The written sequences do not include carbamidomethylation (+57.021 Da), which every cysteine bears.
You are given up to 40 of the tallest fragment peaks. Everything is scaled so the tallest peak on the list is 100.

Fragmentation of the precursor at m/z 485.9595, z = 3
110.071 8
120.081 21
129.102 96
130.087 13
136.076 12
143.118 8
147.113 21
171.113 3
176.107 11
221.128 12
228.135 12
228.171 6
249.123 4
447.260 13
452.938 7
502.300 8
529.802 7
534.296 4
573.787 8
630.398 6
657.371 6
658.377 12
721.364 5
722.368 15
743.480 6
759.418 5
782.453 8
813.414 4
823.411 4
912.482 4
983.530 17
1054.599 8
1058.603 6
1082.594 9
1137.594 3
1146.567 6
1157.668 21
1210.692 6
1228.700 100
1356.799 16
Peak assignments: 147.113 = y1; 447.260 = y4; 1058.603 = y10; 529.802 = y10++; 1157.668 = y11; 1228.700 = y12; 1356.799 = y13; 452.938 = y13+++; 228.171 = b2; 1210.692 = b12; 129.102 = y1-H2O; 130.087 = y1-NH3
Potential peptides:
* VKAVAVLRGDSNVK: 99%
Modifications: none; Formula: C63H114N20O19; Theoretical neutral mass: 1454.8569 Da; Precursor error: -0.2 ppm; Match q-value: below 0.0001; Protein match: Superoxide dismutase [Cu-Zn] (SMACR_05035, A0A8S9A5J0); Species: Sordaria macrospora; Neutral mass: 1454.857 Da; Residues the ladder does not order: A5-D10, S11-N12

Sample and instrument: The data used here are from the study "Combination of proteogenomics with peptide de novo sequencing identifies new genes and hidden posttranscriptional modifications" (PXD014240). The sample comes from Sordaria macrospora. Sample details: strain: R19027 (wild type); genotype: wild type; genome: PRJNA391581; material: mycelium; time: 7 days; medium: BMM liquid medium; method: trypsin digestion, pH 8. Enzyme used for proteolysis: trypsin.